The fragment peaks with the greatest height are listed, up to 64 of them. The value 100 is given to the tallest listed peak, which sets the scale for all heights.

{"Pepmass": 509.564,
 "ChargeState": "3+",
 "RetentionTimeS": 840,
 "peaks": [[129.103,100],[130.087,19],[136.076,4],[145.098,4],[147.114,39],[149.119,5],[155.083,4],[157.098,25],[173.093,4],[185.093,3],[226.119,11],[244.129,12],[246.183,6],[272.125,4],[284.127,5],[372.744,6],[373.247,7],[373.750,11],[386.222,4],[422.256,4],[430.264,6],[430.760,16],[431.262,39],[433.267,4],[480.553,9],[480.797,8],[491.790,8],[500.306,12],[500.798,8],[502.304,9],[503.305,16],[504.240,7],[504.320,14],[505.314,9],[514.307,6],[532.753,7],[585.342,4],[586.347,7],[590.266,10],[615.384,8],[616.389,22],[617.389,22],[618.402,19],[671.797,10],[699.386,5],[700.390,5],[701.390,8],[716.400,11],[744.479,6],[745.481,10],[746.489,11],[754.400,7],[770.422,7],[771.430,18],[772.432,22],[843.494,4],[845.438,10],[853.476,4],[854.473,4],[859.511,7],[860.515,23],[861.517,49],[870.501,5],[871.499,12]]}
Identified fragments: 129.103 y1-H2O | 147.114 y1 | 157.098 a2 | 130.087 y1-NH3 | 590.266 y10++ | 671.797 y11++ | 480.553 y12+++ | 532.753 y9++ | 504.240 y8++ | 136.076 imm. Y | 185.093 b2
Proposed peptide: SPYDGGEMSHYRK, 80%
Precursor neutral mass: 1525.670 Da

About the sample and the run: Recorded for this sample: material: cells; genotype: wild type; treatment: electron donor: methanol; dose: 20 mM; medium: sulfate basal medium with cobalt and vitamin B12; time: mid-exponential phase. Proteins were subjected to digestion with trypsin. Fragmentation by HCD; spectra measured on Orbitrap Exploris 480.